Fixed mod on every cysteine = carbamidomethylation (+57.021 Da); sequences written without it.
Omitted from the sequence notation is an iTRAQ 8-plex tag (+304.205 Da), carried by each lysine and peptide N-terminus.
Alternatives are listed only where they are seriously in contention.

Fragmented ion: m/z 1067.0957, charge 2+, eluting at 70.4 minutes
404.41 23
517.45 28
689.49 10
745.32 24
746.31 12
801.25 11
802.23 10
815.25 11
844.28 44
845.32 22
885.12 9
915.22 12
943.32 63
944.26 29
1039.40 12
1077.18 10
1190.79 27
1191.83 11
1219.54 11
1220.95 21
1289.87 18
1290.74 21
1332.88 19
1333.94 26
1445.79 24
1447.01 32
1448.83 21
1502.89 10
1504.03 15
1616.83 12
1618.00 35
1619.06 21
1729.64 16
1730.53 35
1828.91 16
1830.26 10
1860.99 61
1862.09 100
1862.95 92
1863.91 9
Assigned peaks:
801.25 → y7
1190.79 → y10 +IYL
1289.87 → y11 +V
1616.83 → y14 +NNV
404.41 → b1 +V
517.45 → b2 +L
745.32 → b4 +NN
844.28 → b5 +V
943.32 → b6 +V
1219.54 → b8 +IY
1332.88 → b9 +L
1445.79 → b10 +L
1618.00 → b12 +GD
1862.09 → b14 +ED
1502.89 → y13 or b11
746.31 → b4 13C
845.32 → b5 13C
944.26 → b6 13C
1191.83 → y10 13C
1619.06 → b12 13C
1862.95 → b14 13C
First choice: VLNNVVIYLLGDEDPR
Confidence: 0.99
Could also be: none in contention
Chemical formula: C89[13C]7H157N24[15N]O29 | Precursor mass error: -0.7 ppm | Matched intensity: 64% | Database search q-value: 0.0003 | Precursor neutral mass: 2132.177 Da | Residues the ladder does not order: I7-Y8, G11-D12, E13-D14, P15-R16

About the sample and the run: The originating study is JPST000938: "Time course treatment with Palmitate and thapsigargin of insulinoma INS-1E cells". Sample from Rattus rattus. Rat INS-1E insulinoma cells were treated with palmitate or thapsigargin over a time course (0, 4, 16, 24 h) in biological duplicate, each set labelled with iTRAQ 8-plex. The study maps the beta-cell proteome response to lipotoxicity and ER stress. Sample conditions: material: INS-1E insulinoma cells; strain: INS-1E. The digest was prepared with trypsin. Mass spectrometer: LTQ Orbitrap Velos. Fragmentation method: CID. Expect fragment mass errors of up to 0.5 m/z.